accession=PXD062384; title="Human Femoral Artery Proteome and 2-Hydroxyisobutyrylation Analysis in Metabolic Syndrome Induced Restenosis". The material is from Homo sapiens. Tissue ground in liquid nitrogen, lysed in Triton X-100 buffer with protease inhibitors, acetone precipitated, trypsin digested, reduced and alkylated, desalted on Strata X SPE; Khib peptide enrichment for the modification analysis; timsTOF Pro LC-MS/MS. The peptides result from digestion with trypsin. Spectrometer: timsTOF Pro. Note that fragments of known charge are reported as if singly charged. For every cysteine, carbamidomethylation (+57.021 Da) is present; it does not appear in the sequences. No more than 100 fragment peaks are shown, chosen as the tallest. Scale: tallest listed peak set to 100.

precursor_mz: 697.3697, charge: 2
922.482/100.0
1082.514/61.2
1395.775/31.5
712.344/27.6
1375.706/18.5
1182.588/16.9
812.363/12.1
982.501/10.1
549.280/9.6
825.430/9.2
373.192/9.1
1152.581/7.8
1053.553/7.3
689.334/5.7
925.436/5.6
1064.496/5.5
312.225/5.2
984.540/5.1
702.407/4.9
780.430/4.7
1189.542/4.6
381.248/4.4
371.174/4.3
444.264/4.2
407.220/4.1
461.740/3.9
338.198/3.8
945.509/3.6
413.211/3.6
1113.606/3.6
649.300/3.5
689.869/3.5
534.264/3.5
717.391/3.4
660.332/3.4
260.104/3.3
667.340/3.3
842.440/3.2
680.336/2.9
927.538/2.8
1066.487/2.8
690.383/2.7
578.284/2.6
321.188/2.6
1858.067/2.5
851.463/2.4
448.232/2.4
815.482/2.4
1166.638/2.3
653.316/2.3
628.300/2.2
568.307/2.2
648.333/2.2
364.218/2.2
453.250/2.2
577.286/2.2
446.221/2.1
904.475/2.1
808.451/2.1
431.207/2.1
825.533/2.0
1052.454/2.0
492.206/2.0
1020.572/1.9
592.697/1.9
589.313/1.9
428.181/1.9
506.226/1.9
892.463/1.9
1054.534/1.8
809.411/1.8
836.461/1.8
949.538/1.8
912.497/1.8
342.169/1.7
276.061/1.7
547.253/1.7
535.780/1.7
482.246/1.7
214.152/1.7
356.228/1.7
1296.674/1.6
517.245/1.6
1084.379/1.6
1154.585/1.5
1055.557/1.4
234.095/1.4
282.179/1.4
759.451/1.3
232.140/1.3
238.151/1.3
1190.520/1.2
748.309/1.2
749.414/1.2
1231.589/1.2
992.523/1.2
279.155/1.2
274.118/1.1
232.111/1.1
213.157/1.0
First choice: VLVCPIYTCLR (99%)
Mods: only the fixed ones | Calculated monoisotopic mass: 1392.7258 Da | Mass error: -0.7 ppm | Bond coverage: 7 of 10 | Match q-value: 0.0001 | Protein's organism: Homo sapiens | Observed mass: 1392.725 Da | Residues the ladder does not order: V1-L2, C9-R11
Fragment assignments:
- 922.482: y7
- 1082.514: y8
- 712.344: y5
- 549.280: y4
- 825.430: y6
- 373.192: int LVC
- 1064.496: y8-H2O
- 312.225: b3
- 371.174: int CPI
- 461.740: y7 2+
- 413.211: y6 2+
- 260.104: int VC
- 448.232: y3
- 904.475: y7-H2O
- 431.207: y3-NH3
- 232.111: int VC-CO
- 213.157: b2